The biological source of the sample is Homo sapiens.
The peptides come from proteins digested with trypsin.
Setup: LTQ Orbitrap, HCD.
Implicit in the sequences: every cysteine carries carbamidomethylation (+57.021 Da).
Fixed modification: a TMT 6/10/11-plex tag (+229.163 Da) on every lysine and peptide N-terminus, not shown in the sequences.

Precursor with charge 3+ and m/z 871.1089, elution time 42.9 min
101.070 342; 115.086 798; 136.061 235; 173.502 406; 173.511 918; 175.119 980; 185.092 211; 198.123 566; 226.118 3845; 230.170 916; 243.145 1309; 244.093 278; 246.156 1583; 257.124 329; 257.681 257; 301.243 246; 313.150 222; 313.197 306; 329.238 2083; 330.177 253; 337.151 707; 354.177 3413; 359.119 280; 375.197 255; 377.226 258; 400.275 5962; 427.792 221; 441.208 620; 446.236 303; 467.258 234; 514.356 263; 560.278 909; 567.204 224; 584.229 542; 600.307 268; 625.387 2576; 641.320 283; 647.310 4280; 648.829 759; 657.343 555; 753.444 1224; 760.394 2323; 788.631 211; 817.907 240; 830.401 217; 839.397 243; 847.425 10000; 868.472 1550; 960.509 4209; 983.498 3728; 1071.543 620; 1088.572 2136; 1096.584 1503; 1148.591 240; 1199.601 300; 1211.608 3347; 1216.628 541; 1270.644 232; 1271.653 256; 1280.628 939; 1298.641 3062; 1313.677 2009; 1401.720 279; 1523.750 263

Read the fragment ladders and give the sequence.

The precursor's neutral mass is 2610.305 Da, given m/z 871.1089 and charge 3+.

y series, read from the C-terminus, starting from water plus a proton (19.018):
y1 175.119: +156.101 = R
y2 246.156: +71.037 = A
y3 375.197: +129.041 = E
y4 446.236: +71.039 = A
y5 560.278: +114.042 = N
y6 647.310: +87.032 = S
y7 760.394: +113.084 = L/I
y8 847.425: +87.031 = S
y9 960.509: +113.084 = L/I
y10 1088.572: +128.063 = Q
y11 1216.628: +128.056 = Q
y12 1313.677: +97.049 = P
From the final y ion to the whole peptide (MH+): 1297.64 = a gap that this step does not resolve

b ions: N-terminus first, starting mass one proton (1.007):
b1 329.238: +328.231 = V with the terminal +229.16
b2 400.275: +71.037 = A
b4 625.387: +225.112 = a gap that may be P + Q (this step gives no order)
b5 753.444: +128.057 = Q
b6 868.472: +115.028 = D
b7 983.498: +115.026 = D
b8 1096.584: +113.086 = L/I
b9 1211.608: +115.024 = D
b10 1298.641: +87.033 = S
b12 1523.750: +225.109 = a gap that may be P + Q (this step gives no order)

From these steps alone: VA<225.112>QDDLDSPQQLSLSNAEAR. Leu and Ile weigh the same, so both are written L.

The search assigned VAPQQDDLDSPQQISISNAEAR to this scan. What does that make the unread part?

The gap of 225.112 is PQ, calculated 225.111.
Total: 2610.309 Da calculated, 2610.305 Da from the precursor.

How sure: 0.99
Explained peaks: Q immonium = 101.070 | y1 = 175.119 | int. SP = 185.092 | int. PQ-CO = 198.123 | int. PQ = 226.118 | cleaved tag = 230.170 | int. QD = 244.093 | y2 = 246.156 | int. QQ = 257.124 | a1 = 301.243 | int. SPQ = 313.150 | b1 = 329.238 | int. PQQ = 354.177 | int. QDD = 359.119 | y3 = 375.197 | b2 = 400.275 | int. SPQQ = 441.208 | y4 = 446.236 | int. PQQI = 467.258 | y5 = 560.278 | int. PQQDD = 584.229 | y11-NH3++ = 600.307 | b4 = 625.387 | y6 = 647.310 | y12-NH3++ = 648.829 | y12++ = 657.343 | b5 = 753.444 | y7 = 760.394 | y8-NH3 = 830.401 | y8 = 847.425 | b6 = 868.472 | y9 = 960.509 | b7 = 983.498 | y10-NH3 = 1071.543 | y10 = 1088.572 | b8 = 1096.584 | y11-NH3 = 1199.601 | b9 = 1211.608 | y11 = 1216.628 | a10 = 1270.644 | a10 iso1 = 1271.653 | b10-H2O = 1280.628 | b10 = 1298.641 | y12 = 1313.677 | b12 = 1523.750